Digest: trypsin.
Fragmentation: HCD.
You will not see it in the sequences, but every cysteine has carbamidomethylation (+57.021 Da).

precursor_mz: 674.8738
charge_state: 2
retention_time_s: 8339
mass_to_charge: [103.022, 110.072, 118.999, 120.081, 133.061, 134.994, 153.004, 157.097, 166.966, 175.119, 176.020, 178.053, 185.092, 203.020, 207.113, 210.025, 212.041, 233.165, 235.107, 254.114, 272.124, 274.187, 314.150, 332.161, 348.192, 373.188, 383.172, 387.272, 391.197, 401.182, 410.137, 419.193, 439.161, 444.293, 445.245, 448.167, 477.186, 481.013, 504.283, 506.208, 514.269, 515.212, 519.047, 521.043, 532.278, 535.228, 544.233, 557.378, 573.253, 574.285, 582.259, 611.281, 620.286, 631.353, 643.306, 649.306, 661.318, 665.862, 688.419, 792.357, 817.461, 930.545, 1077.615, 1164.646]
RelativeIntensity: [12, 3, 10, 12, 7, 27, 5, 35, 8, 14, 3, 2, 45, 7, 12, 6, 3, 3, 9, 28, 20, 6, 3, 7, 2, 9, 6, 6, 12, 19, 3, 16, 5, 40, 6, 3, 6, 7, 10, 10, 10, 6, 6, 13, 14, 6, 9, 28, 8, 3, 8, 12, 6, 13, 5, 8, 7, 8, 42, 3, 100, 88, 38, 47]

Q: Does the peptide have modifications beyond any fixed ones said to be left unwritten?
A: None.

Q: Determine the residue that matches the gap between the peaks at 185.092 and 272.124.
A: A gap of 87.032 fits serine (S), residue mass 87.032.

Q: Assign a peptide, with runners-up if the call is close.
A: SPSFLEMLGLVR
Est. probability: 99%
Close rivals: nothing close

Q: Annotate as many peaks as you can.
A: 175.119 y1 | 274.187 y2 | 387.272 y3 | 444.293 y4 | 557.378 y5 | 688.419 y6 | 817.461 y7 | 930.545 y8 | 1077.615 y9 | 1164.646 y10 | 631.353 y11^2 | 185.092 b2 | 272.124 b3 | 419.193 b4 | 532.278 b5 | 661.318 b6 | 792.357 b7 | 254.114 b3-H2O | 401.182 b4-H2O | 514.269 b5-H2O | 643.306 b6-H2O | 157.097 a2 | 391.197 a4 | 504.283 a5 | 665.862 p-H2O^2 | 207.113 int SF-CO | 235.107 int SF | 314.150 int PSF-H2O | 332.161 int PSF | 348.192 int SFL | 445.245 int PSFL | 574.285 int PSFLE | 120.081 imm F

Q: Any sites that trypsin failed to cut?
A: Zero missed sites.

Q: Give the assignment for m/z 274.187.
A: The ion observed at m/z 274.187 is y2. It represents the last 2 residues (VR), charge 1+.

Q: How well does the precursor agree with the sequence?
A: The calculated m/z equals 674.8683; accordingly, the error equals +8.1 ppm.

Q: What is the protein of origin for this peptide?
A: Paraneoplastic antigen-like protein 6A (PNMA6A, P0CW24), residues 312 to 323.